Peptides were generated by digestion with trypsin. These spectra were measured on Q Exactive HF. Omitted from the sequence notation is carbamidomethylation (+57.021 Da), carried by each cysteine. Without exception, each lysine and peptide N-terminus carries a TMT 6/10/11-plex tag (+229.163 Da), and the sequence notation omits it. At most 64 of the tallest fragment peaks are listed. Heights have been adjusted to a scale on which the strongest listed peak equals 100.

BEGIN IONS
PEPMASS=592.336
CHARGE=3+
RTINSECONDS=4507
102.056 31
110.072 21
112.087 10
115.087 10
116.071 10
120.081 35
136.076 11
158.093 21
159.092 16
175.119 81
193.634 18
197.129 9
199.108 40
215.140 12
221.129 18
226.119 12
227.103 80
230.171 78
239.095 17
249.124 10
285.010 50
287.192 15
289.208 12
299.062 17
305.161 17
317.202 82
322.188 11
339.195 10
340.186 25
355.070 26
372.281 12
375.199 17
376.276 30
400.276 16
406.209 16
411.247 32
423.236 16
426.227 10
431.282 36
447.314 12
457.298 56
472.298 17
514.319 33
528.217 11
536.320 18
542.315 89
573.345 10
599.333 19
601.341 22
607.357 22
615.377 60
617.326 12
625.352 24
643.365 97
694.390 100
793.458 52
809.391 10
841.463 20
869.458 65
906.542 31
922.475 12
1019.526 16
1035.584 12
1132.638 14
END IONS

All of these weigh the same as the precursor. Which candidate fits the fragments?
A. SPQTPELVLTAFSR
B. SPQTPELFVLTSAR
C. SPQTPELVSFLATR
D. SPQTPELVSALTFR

D. How many b and y ions match? 10 for A, 9 for B, 11 for C and 14 for D.

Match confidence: secure, 99%
Marked peaks: 175.12 -> y1, 322.19 -> y2, 423.24 -> y3, 536.32 -> y4, 607.36 -> y5, 694.39 -> y6, 793.46 -> y7, 906.54 -> y8, 1035.58 -> y9, 1132.64 -> y10, 317.20 -> b1, 542.32 -> b3, 643.37 -> b4, 869.46 -> b6, 158.09 -> y1-NH3, 305.16 -> y2-NH3, 406.21 -> y3-NH3, 625.35 -> b4-H2O, 289.21 -> a1, 514.32 -> a3, 841.46 -> a6, 197.13 -> int. LT-H2O, 199.11 -> int. TP, 215.14 -> int. LT, 221.13 -> int. TF-CO, 226.12 -> int. PQ, 227.10 -> int. PE, 249.12 -> int. TF, 340.19 -> int. PEL, 102.06 -> imm. E, 112.09 -> imm. R-NH3, 120.08 -> imm. F, 230.17 -> intact tag